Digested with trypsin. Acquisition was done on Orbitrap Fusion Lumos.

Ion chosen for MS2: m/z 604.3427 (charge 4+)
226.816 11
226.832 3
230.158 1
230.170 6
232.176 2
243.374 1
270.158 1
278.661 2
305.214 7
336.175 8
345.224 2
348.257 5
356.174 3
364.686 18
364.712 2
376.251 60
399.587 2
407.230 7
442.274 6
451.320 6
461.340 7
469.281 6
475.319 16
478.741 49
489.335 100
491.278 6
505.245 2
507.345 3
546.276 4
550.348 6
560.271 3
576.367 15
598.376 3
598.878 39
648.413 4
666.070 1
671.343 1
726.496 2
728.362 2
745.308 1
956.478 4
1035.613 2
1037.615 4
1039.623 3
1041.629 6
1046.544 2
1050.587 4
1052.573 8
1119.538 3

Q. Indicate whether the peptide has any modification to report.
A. Yes. Modification(s): a TMTpro tag on the N-terminus, a TMTpro tag on K12 and a TMTpro tag on K13.

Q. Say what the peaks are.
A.
m/z 451.320: y1
m/z 550.348: y4++
m/z 598.878: y5++
m/z 399.587: y5+++
m/z 648.413: y6++
m/z 442.274: b1
m/z 278.661: b2++
m/z 671.343: b3
m/z 336.175: b3++
m/z 728.362: b4
m/z 364.686: b4++
m/z 956.478: b6
m/z 478.741: b6++
m/z 1119.538: b7
m/z 560.271: b7++
m/z 356.174: b4-NH3++
m/z 305.214: whole tag

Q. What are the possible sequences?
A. [TMTpro]-HNDGLDYVPTDK[TMTpro]K[TMTpro]
Probability correct: 0.99
Alternative assignments: n/a

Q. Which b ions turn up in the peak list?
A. b1, b2, b3, b4, b6 and b7.

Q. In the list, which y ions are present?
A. y1, y4, y5 and y6.